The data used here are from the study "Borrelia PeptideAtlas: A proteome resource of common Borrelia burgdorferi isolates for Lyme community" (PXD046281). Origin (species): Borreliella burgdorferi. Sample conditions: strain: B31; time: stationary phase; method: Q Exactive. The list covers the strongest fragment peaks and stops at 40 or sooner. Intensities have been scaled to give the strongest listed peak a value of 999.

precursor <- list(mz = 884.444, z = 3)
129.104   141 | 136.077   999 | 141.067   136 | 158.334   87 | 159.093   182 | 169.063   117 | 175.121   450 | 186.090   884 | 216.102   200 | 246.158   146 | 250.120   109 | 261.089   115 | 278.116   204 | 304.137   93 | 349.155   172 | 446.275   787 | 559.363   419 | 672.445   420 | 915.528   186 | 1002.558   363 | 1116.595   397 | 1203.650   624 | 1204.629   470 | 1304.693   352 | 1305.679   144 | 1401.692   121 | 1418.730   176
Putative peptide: not identified
Observed mass: 2650.310 Da